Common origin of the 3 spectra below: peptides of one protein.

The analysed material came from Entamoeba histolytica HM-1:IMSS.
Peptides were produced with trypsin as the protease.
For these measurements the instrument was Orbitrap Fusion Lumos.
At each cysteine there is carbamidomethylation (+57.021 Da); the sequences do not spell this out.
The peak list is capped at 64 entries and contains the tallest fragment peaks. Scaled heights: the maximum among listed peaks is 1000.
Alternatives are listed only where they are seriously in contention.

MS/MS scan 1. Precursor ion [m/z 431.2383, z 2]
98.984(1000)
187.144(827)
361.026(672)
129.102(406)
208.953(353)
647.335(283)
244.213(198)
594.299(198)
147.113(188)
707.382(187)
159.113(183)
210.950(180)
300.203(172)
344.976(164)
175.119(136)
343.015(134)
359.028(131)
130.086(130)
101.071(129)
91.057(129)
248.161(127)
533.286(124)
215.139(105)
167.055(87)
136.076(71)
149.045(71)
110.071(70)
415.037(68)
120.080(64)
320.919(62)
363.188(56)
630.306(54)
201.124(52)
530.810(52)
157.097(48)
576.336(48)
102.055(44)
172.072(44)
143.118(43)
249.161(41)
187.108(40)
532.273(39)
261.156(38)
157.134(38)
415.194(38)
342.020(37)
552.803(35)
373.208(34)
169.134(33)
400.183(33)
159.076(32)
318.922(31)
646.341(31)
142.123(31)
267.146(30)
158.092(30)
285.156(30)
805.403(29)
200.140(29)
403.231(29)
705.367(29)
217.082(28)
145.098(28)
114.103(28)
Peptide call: TLNGLDTK [high]
Ions assigned:
  187.144 a2+
  129.102 y1-H2O+
  647.335 y6+
  147.113 y1+
  130.086 y1-NH3+
  248.161 y2+
  215.139 b2+
  363.188 y3+
  630.306 y6-NH3+
  400.183 internal NGLD
  285.156 internal LNG

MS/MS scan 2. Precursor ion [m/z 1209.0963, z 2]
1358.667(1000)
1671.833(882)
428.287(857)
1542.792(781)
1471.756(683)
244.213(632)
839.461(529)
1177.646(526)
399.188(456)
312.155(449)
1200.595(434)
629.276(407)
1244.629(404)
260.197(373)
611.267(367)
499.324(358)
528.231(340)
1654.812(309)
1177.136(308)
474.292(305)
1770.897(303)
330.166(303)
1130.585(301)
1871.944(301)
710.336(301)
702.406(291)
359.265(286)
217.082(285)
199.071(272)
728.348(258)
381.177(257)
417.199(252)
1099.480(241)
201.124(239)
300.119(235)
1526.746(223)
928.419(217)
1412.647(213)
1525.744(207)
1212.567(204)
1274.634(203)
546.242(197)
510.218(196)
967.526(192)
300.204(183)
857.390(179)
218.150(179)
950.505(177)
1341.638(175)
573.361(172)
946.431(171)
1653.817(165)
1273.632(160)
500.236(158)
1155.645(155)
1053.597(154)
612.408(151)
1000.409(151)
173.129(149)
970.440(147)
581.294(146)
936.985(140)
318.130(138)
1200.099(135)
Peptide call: ESLSETVEAINNYQHEVDVLK [high]
Ions assigned:
  1358.667 y11+
  1671.833 y14+
  1542.792 y13+
  1471.756 y12+
  839.461 y7+
  399.188 b4-H2O+
  312.155 b3-H2O+
  629.276 b6-H2O+
  1244.629 y10+
  260.197 y2+
  528.231 b5-H2O+
  1654.812 y14-NH3+
  474.292 y4+
  1770.897 y15+
  330.166 b3+
  1130.585 y9+
  1871.944 y16+
  702.406 y6+
  359.265 y3+
  217.082 b2+
  199.071 b2-H2O+
  728.348 b7-H2O+
  417.199 b4+
  201.124 internal SL
  300.119 internal SET-H2O
  928.419 b9-H2O+
  546.242 b5+
  967.526 y8+
  857.390 b8-H2O+
  1341.638 y11-NH3+
  573.361 y5+
  946.431 b9+
  1653.817 y14-H2O+
  173.129 internal SL-CO
  318.130 internal SET
  1200.099 p-H2O++

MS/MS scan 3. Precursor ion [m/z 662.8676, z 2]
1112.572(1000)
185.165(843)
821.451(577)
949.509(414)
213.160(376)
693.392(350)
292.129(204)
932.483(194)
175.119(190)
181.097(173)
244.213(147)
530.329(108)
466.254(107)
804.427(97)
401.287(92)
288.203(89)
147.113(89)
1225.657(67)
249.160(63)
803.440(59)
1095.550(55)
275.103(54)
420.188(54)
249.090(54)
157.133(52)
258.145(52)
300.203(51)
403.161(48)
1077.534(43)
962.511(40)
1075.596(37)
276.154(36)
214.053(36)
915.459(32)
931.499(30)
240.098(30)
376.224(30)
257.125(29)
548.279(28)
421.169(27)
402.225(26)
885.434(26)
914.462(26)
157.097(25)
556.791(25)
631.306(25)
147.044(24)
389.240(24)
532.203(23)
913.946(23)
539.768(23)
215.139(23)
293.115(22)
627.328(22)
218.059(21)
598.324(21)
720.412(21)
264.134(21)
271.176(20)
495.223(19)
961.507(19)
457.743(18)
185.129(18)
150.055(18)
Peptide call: VIYQQYEILR [high]
Ions assigned:
  1112.572 y8+
  185.165 a2+
  821.451 y6+
  949.509 y7+
  213.160 b2+
  693.392 y5+
  292.129 internal YQ
  932.483 y7-NH3+
  175.119 y1+
  530.329 y4+
  466.254 y7-H2O++
  804.427 y6-NH3+
  401.287 y3+
  288.203 y2+
  1225.657 y9+
  803.440 y6-H2O+
  1095.550 y8-NH3+
  275.103 internal YE-H2O
  420.188 internal YQQ
  403.161 internal QYE-H2O
  931.499 y7-H2O+
  376.224 b3+
  257.125 internal QQ
  548.279 y8-NH3++
  421.169 internal QYE
  402.225 y6-H2O++
  556.791 y8++
  293.115 internal YE
  264.134 internal YQ-CO
  271.176 y2-NH3+

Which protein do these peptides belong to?
Calponin-homology (CH) domain-containing protein (EHI_156420, C4M4E1).

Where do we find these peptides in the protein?
VIYQQYEILR (25-34), ESLSETVEAINNYQHEVDVLK (149-169), TLNGLDTK (209-216).

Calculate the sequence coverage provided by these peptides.
Covered: 39 of 401 residues = 10%.